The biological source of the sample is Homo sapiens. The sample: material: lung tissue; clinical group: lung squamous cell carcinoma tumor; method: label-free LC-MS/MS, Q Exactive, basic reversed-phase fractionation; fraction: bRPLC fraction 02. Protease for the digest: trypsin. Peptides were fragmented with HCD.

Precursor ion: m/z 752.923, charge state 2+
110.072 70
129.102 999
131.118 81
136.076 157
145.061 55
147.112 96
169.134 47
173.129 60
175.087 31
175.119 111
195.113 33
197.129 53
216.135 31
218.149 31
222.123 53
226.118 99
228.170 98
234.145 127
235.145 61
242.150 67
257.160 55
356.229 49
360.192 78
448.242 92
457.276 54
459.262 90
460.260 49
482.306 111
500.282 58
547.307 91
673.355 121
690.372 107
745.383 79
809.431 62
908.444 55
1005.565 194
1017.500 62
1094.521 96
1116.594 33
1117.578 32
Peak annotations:
147.112 y(1) +K
234.145 y(2) +S
448.242 y(4) +DV
547.307 y(5) +V
809.431 y(7) +YV
1005.565 y(9) +PV
145.061 b(1) +(+43.01)-T
500.282 b(4) +VKQ
129.102 y(1)-H2O
1116.594 y(10)-NH3
226.118 b(2)-H2O
216.135 a(2)
356.229 internal VKQ
360.192 internal PVY
459.262 internal PVYV
673.355 internal PVYVVD
136.076 Y immonium
Shortlist:
1. (+43.01)-TVKQPVYVVDVSK (high, 99%)
Formula: C68H113N17O21
Calculated mass: 1503.8297 Da
Source protein: NADH dehydrogenase [ubiquinone] 1 alpha subcomplex subunit 9, mitochondrial (NDUFA9, Q16795)
Taxon: Homo sapiens